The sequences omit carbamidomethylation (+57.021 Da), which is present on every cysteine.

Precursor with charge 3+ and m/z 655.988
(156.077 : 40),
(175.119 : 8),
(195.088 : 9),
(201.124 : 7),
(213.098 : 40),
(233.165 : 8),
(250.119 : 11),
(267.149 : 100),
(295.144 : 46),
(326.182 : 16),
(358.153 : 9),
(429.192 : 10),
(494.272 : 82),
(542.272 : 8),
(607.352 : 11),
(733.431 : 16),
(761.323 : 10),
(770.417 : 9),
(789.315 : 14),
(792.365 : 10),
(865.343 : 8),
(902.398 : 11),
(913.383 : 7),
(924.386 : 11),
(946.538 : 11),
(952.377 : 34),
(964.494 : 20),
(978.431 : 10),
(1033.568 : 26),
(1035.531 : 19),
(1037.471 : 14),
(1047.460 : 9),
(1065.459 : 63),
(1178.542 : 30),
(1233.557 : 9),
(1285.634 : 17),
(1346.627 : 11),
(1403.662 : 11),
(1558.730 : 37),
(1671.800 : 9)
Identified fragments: y_1 = 156.077 | y_2-H2O = 195.088 | int(IS) = 201.124 | y_2 = 213.098 | a_2 = 267.149 | b_2 = 295.144 | y_3 = 326.182 | int(GHY) = 358.153 | y_5 = 494.272 | y_6 = 607.352 | y_7 = 770.417 | y_9 = 964.494 | y_10 = 1035.531 | b_11-H2O = 1178.542 | y_12 = 1285.634 | y_15 = 1558.730 | y_16 = 1671.800
ID: FFISGESYAGHYIPALGH (confident, 99%)
Modifications: none | Molecular formula: C94H128N22O25 | Calculated mass: 1964.9421 Da | Cleavages seen: 11 of 17 | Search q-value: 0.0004 | Precursor neutral mass: 1964.942 Da

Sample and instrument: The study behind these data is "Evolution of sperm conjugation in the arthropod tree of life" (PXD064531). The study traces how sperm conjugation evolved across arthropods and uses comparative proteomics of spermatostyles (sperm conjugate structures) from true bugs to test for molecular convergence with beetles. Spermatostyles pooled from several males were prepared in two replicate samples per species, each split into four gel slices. Conditions of this sample: organism: Cuerna striata; material: spermatostyles (pooled from several males); extract: SDS-PAGE gel slice, in-gel tryptic digest; fraction: gel slice 3. Proteolysis was carried out with trypsin. Instrument used: Orbitrap Fusion Lumos.